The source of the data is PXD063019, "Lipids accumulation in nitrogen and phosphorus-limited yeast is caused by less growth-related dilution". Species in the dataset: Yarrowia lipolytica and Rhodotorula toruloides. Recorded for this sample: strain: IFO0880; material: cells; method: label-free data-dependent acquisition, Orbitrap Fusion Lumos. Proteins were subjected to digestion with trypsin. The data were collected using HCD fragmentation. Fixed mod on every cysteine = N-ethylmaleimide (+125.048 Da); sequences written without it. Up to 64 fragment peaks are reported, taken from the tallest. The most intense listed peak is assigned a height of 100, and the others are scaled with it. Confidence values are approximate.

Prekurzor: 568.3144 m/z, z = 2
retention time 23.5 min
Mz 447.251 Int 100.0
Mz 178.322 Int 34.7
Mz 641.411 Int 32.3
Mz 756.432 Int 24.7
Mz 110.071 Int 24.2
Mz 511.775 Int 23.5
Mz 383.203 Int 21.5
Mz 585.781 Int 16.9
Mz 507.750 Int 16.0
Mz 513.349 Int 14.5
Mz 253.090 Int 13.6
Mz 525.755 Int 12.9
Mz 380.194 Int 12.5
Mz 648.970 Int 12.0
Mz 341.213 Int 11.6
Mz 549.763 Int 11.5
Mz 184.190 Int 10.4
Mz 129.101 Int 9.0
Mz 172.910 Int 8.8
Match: LEHDQPLRK (0.99)
Modified residues: none; Calculated mass: 1134.6146 Da; Precursor error: -0.3 ppm; Cleavages seen: 5 of 8; Precursor neutral mass: 1134.614 Da; Termini: one end was not made by the enzyme; Residues the ladder does not order: P6-K9
Assignments:
- 513.349: y4
- 641.411: y5
- 756.432: y6
- 447.251: y7^2
- 511.775: y8^2
- 380.194: b3
- 129.101: y1-H2O
- 110.071: H immonium